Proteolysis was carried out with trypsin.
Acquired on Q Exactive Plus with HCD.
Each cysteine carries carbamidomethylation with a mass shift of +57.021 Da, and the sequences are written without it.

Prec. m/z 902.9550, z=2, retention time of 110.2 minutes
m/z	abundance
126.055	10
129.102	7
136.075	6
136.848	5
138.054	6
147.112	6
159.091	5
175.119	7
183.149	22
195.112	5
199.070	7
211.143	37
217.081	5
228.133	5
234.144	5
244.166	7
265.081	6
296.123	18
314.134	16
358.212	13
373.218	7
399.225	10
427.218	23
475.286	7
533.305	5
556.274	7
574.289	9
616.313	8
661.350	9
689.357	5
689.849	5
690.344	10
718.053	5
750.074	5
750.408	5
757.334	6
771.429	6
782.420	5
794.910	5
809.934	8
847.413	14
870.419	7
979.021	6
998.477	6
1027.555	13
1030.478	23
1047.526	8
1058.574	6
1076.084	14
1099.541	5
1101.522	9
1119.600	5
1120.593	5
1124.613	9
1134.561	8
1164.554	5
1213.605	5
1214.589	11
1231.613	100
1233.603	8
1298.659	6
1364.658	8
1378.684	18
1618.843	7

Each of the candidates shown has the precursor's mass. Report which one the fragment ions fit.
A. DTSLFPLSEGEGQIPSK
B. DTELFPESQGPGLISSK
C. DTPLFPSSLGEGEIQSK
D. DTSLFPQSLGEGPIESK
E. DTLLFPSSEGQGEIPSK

Option: C; peptide: DTPLFPSSLGEGEIQSK.

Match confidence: almost certain, 99%
Fragment assignments: 147.112 y1, 234.144 y2, 475.286 y4, 661.350 y6, 847.413 y8, 1047.526 y10, 1134.561 y11, 1231.613 y12, 616.313 y12^2, 1378.684 y13, 689.849 y13^2, 794.910 y15^2, 217.081 b2, 314.134 b3, 427.218 b4, 574.289 b5, 129.102 y1-18, 1213.605 y12-18, 1214.589 y12-17, 199.070 b2-18, 296.123 b3-18, 556.274 b5-18, 399.225 a4, 183.149 internal PL-28, 211.143 internal PL, 358.212 internal PLF